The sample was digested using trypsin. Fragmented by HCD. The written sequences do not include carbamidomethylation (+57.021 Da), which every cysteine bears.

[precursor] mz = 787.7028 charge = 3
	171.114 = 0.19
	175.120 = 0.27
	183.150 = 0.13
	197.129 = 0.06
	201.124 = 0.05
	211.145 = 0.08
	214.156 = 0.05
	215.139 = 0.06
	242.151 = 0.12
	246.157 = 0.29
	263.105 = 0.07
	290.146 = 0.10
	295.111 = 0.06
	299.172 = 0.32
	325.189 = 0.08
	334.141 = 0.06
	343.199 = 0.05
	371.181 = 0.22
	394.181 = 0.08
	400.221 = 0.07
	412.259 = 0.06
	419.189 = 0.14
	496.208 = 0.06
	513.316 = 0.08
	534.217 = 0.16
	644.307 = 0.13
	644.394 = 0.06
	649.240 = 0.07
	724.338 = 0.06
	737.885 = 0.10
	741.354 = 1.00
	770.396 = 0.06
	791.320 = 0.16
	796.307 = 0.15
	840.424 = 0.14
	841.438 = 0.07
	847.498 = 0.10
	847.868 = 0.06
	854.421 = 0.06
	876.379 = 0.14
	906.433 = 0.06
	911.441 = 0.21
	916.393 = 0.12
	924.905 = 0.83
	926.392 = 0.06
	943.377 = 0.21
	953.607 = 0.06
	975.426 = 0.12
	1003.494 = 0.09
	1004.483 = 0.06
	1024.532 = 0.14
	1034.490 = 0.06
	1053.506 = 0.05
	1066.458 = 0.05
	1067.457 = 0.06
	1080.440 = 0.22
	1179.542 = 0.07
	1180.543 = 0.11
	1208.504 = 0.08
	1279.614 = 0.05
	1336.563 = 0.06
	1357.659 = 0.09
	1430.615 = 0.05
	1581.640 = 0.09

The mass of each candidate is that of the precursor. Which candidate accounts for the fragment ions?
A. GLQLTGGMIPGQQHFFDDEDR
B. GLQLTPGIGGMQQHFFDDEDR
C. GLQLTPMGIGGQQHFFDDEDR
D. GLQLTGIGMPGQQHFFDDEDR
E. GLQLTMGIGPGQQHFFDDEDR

Which one? B, GLQLTPGIGGMQQHFFDDEDR. b and y ions with a match: 15 for A, 19 for B, 16 for C, 15 for D and 15 for E.

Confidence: 0.99
Marked peaks: 171.114: b2, 175.120: y1, 197.129: internal-LT-18, 214.156: internal-LQ-28, 215.139: internal-LT, 242.151: internal-LQ, 263.105: internal-FD, 290.146: y2, 299.172: b3, 325.189: internal-PGIG, 343.199: internal-QLT, 412.259: b4, 419.189: y3, 534.217: y4, 649.240: y5, 791.320: y13^2, 796.307: y6, 847.868: y14^2, 876.379: y15^2, 916.393: y16-17^2, 924.905: y16^2, 943.377: y7, 975.426: y17^2, 1080.440: y8, 1208.504: y9, 1336.563: y10, 1581.640: y13